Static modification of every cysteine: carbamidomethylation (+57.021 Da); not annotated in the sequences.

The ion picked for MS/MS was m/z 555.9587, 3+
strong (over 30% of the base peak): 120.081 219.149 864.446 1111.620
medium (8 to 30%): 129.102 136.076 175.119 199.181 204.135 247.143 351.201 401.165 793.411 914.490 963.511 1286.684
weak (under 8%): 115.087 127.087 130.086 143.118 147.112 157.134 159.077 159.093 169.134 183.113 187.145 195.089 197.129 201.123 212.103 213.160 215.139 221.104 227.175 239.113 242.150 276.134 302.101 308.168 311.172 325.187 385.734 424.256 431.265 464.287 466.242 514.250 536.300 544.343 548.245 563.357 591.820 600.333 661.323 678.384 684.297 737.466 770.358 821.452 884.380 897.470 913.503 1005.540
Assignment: QFGQSIGEFQLVQGK
Estimated confidence: 0.98
Alternatives: none
Formula: C75H116N20O23
Theoretical neutral mass: 1664.8522 Da
Matched intensity: 24%
Bonds covered: 7 of 14
Peak assignments: [(147.11, "y1+ +K"), (204.14, "y2+ +G"), (431.27, "y4+ +VQ"), (544.34, "y5+ +L"), (1005.54, "y9+"), (276.13, "b2+ +QF"), (548.25, "b5+ +GQS"), (661.32, "b6+ +I"), (129.10, "y1-H2O+"), (130.09, "y1-NH3+"), (466.24, "y8-NH3++"), (120.08, "F immonium")]

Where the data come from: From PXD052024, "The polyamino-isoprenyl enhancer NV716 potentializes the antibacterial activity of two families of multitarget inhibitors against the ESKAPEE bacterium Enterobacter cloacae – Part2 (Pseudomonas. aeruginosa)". Source organism: Pseudomonas aeruginosa BWHPSA046. The digest was prepared with trypsin. The measurements were made on Q Exactive Plus. Charge deconvolution was applied to those fragments whose charge was readable.